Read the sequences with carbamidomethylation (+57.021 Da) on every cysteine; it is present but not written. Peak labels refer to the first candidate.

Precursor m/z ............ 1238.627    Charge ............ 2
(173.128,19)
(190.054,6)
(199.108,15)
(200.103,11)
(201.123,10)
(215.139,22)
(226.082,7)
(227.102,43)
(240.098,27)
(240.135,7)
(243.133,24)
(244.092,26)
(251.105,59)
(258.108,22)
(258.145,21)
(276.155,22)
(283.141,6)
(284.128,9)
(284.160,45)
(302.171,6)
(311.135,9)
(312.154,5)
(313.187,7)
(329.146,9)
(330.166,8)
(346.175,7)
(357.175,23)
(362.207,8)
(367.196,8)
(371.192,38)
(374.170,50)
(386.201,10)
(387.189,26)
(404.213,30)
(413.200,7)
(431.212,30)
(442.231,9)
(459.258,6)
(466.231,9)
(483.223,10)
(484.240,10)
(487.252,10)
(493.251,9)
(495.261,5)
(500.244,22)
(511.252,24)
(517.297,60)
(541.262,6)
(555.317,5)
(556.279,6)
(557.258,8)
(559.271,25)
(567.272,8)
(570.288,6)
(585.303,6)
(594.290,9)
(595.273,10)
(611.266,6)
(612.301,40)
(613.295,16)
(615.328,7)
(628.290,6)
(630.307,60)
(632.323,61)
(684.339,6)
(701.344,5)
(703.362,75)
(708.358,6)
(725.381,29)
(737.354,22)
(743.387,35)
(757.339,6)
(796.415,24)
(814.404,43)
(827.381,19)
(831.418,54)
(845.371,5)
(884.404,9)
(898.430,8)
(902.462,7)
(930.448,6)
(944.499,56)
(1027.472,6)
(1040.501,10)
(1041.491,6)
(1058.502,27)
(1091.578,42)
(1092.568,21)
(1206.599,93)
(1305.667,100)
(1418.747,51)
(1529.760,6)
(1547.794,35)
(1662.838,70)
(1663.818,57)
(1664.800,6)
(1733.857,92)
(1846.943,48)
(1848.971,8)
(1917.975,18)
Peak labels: 276.155 (y2 +EK), 404.213 (y3 +Q), 517.297 (y4 +L), 632.323 (y5 +D), 703.362 (y6 +A), 831.418 (y7 +Q), 944.499 (y8 +L), 1091.578 (y9 +F), 1206.599 (y10 +D), 1305.667 (y11 +V), 1418.747 (y12 +I), 1547.794 (y13 +E), 1733.857 (y15 +AD), 1846.943 (y16 +L), 1917.975 (y17 +A), 302.171 (b3 +TSL), 431.212 (b4 +E), 559.271 (b5 +Q), 630.307 (b6 +A), 743.387 (b7 +L), 1058.502 (b10 +ADE), 258.145 (y2-H2O), 386.201 (y3-H2O), 387.189 (y3-NH3), 284.160 (b3-H2O), 413.200 (b4-H2O), 541.262 (b5-H2O), 612.301 (b6-H2O), 725.381 (b7-H2O), 796.415 (b8-H2O), 173.128 (internal SL-CO), 200.103 (internal QA), 201.123 (internal SL), 215.139 (internal LE-CO), 240.098 (internal EQ-H2O), 243.133 (internal LE), 258.108 (internal EQ), 311.135 (internal EQA-H2O), 312.154 (internal SLE-H2O), 313.187 (internal QAL), 329.146 (internal EQA), 330.166 (internal SLE), 357.175 (internal DLQ), 371.192 (internal LEQ), 442.231 (internal LEQA)
Match: TSLEQALADEIVDFLQADLQEK
Match probability: 0.99
Chemical formula: C108H174N26O40
Calculated mass: 2475.2381 Da
Intensity explained: 65%
Bonds covered: 17 of 21
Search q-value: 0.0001
Residues whose order the peaks leave open: T1-L3, A8-D9, E21-K22

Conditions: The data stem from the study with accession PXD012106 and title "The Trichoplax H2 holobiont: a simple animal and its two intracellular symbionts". Material from Trichoplax sp. H2 was analysed. Sample details: material: whole animals. Proteins were proteolysed with trypsin. Instrument used: Q Exactive. Fragmentation used: HCD.